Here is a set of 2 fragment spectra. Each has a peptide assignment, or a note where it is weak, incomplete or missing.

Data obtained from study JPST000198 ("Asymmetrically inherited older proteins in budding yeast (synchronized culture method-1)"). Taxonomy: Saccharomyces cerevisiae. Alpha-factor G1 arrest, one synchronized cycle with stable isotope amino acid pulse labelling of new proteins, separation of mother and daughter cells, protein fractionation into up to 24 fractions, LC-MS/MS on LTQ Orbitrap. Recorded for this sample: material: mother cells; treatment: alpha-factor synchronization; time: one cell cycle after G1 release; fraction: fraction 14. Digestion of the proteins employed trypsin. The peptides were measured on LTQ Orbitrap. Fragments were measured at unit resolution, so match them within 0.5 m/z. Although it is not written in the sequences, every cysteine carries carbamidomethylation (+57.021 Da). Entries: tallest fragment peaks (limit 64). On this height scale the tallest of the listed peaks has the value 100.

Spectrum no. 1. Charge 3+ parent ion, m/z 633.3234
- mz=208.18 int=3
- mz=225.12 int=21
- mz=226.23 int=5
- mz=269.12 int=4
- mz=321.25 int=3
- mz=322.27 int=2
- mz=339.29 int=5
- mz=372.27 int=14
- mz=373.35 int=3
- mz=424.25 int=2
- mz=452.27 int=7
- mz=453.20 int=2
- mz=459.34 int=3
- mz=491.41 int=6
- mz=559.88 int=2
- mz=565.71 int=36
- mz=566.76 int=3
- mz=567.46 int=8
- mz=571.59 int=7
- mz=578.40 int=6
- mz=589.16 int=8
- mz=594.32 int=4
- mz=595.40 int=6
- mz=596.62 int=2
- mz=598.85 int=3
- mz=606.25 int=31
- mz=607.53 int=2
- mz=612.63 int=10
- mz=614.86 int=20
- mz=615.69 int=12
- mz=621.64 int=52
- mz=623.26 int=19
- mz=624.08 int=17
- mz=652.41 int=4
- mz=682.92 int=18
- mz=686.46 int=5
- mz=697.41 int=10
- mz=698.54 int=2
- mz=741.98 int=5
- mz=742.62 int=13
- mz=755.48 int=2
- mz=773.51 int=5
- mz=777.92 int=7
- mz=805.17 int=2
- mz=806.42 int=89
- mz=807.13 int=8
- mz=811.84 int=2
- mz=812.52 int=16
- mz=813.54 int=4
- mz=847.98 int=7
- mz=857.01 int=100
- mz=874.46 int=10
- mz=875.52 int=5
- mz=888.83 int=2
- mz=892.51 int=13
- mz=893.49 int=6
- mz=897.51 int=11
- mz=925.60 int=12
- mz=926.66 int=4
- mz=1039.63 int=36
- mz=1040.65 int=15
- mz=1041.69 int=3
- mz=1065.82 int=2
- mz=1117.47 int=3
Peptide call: NATGALLNMTHSEENR[Label:13C(6)]K[Label:13C(6)] (0.90)
Mods: a heavy SILAC label on R16 and a heavy SILAC label on K17
Marked peaks:
  742.62 y12^2
  777.92 y13^2
  806.42 y14^2
  857.01 y15^2
  892.51 y16^2
  755.48 b8
  606.25 b12^2
  269.12 b3-H2O
  623.26 b7-H2O

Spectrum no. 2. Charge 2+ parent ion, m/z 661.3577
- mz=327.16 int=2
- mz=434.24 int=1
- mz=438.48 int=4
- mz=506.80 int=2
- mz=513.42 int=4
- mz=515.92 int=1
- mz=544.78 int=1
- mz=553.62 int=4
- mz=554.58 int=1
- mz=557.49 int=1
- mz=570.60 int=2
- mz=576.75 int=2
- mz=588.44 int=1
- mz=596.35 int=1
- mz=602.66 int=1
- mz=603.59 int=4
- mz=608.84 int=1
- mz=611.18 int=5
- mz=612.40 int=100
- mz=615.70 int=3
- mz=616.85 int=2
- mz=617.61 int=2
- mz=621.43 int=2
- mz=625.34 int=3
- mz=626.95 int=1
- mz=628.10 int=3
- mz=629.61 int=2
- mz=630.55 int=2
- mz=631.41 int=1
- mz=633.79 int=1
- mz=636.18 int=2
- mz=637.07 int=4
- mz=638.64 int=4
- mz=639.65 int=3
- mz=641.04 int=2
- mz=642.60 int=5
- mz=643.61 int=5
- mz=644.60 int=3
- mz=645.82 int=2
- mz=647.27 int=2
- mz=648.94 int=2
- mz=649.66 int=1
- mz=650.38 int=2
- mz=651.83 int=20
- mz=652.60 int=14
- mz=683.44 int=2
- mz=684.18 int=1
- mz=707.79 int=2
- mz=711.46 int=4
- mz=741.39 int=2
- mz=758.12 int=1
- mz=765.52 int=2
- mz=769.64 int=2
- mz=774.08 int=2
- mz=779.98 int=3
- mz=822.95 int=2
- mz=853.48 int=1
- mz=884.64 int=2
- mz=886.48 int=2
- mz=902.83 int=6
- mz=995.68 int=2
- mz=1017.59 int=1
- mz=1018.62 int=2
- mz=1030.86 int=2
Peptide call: none found